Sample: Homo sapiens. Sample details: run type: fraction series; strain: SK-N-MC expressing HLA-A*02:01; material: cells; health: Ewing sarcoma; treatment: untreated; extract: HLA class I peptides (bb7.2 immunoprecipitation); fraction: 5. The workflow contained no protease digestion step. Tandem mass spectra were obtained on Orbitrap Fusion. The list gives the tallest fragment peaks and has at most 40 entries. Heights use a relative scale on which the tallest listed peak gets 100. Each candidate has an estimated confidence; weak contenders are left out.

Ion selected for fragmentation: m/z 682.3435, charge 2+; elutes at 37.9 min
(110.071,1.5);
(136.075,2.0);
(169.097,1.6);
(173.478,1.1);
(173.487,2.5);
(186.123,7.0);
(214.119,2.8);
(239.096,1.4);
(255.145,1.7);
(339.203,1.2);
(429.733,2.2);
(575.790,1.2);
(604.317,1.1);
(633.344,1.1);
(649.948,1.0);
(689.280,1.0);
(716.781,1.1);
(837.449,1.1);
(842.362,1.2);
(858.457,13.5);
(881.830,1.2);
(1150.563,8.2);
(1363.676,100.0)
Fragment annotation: 255.145: y2; 633.344: y5; 858.457: y7; 429.733: y7²⁺; 1150.563: y9; 575.790: y9²⁺; 214.119: b2; 186.123: a2; 1363.676: precursor; 339.203: int PQL; 604.317: int PQLQH; 110.071: imm. H; 136.075: imm. Y
Hits:
1. NVYEPQLQHHV - highly likely
Elemental formula: C61H90N18O18; Calculated monoisotopic mass: 1362.6680 Da; Precursor error: +3.2 ppm; Explained intensity: 92%; Bond coverage: 4 of 10; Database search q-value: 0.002; Species: Homo sapiens; Residues whose order the peaks leave open: N1-V2, Y3-E4, P5-Q6, L7-H9, H10-V11